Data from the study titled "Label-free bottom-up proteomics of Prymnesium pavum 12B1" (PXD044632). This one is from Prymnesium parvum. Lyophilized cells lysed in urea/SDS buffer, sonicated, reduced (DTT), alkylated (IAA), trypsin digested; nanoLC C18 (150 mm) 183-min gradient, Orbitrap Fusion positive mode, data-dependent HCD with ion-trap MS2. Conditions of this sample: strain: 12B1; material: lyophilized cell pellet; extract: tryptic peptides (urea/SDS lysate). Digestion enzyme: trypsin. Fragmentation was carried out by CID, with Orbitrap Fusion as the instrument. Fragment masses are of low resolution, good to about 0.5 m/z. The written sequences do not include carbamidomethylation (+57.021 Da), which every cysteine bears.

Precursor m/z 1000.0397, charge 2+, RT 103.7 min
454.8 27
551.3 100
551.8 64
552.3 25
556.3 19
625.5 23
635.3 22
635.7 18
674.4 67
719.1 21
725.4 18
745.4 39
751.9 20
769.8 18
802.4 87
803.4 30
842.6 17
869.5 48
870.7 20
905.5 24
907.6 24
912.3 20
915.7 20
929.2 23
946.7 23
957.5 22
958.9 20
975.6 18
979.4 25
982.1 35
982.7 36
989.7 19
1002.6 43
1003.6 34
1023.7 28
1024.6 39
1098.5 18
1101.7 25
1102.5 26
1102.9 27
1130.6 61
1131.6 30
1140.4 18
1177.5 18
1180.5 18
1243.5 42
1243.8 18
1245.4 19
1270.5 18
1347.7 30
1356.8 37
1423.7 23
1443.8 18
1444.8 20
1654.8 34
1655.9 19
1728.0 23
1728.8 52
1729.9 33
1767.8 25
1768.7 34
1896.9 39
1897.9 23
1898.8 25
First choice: VAEQQSLLQSLGATEVIGR [99%]
Calculated mass: 1998.0746 Da; Mass error: -4.9 ppm; Matched intensity: 35%; Backbone bonds with an ion: 10 of 18; Precursor neutral mass: 1998.065 Da
Fragment matches: {"b5": 556.3, "y6": 674.4, "y7": 745.4, "y8": 802.4, "y8 13C": 803.4, "b8": 869.5, "y10": 1002.6, "y10 13C": 1003.6, "y11": 1130.6, "y11 13C": 1131.6, "y12": 1243.8, "y13": 1356.8, "y14": 1443.8, "y14 13C": 1444.8, "b16": 1654.8, "b16 13C": 1655.9, "b17": 1767.8, "b17 13C": 1768.7}